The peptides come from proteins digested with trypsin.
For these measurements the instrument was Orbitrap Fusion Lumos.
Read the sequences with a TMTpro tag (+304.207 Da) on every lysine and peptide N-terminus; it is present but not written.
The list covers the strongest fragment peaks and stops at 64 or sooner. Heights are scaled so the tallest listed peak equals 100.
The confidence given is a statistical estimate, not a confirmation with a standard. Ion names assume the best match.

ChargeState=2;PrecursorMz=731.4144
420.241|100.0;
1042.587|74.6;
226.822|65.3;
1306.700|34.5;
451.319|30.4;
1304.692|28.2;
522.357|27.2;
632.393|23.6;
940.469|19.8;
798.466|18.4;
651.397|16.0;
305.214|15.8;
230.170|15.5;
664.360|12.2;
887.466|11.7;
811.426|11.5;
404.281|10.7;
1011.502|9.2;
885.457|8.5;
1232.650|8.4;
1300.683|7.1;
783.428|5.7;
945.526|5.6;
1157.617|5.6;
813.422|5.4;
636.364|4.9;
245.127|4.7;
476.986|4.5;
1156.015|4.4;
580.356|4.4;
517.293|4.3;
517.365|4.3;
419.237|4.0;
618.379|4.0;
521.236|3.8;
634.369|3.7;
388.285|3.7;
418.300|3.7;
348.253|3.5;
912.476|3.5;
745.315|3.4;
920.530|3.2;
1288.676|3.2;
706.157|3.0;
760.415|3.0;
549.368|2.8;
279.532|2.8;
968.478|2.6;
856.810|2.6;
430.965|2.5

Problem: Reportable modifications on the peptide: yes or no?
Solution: No modification to report.

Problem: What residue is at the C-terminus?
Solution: Lysine, K.

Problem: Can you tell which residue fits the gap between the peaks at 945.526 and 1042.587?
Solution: The observed gap, 97.061, agrees with the residue mass of proline (P), 97.053.

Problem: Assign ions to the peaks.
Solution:
y1 +K 451.319
y2 +A 522.357
y3 +E 651.397
y4 +F 798.466
y5 +F 945.526
y6 +P 1042.587
b1 +D 420.241
b2 +P 517.293
b3 +F 664.360
b4 +F 811.426
b5 +E 940.469
b6 +A 1011.502
y3-NH3 634.369
a3 636.364
a4 783.428
a5 912.476
internal-PF 245.127
internal-PFFE 521.236
tag ion 305.214

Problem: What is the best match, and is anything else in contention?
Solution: DPFFEAK (0.99)

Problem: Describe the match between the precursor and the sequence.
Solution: Theoretical m/z 731.4153; mass error -1.2 ppm.

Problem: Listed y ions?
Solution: y1, y2, y3, y4, y5 and y6.